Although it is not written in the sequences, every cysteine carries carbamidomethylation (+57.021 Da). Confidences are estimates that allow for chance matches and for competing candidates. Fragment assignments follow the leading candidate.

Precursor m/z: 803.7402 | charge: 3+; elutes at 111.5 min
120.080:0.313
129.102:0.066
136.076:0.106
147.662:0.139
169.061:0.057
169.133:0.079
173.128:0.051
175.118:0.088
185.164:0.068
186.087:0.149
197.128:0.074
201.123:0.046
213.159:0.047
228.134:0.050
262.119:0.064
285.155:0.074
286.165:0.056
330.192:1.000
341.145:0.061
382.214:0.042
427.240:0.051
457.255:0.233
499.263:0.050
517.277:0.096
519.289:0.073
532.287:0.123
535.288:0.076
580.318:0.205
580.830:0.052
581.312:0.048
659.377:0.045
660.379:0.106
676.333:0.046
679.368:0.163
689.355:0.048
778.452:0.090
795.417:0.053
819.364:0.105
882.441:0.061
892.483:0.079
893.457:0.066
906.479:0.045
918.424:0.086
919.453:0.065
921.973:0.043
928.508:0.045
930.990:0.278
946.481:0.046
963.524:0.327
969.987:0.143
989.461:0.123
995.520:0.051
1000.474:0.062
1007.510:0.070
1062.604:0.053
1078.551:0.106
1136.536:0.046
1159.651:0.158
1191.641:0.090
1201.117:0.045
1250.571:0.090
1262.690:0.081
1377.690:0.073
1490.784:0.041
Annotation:
580.318 → y5+
679.368 → y6+ +V
778.452 → y7+ +V
963.524 → y9+ +GQ
1062.604 → y10+ +V
1159.651 → y11+ +P
819.364 → b7+
918.424 → b8+ +V
989.461 → b9+ +A
1136.536 → b10+ +F
1250.571 → b11+ +N
129.102 → y1-H2O+
946.481 → y9-NH3+
285.155 → int. VGQ
341.145 → int. PNE
120.080 → immonium F
136.076 → immonium Y
ID: YPNETVDVAFNPVGQVVGQFTK 90%
Modified residues: none; Molecular formula: C110H165N27O34; Matched intensity: 32%; Bond coverage: 10 of 21; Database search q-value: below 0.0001; Protein match: Uncharacterized protein (Rv1894c, O07738); Position in protein: 324-345; Species: Mycobacterium tuberculosis; Measured neutral mass: 2408.199 Da; Residues the ladder does not order: Y1-D7, G14-Q15, G18-K22

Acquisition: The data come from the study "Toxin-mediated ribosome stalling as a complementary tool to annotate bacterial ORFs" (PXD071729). Sample: Mycobacterium tuberculosis H37Rv. Proteolysis: trypsin. MS/MS acquired on Orbitrap Eclipse.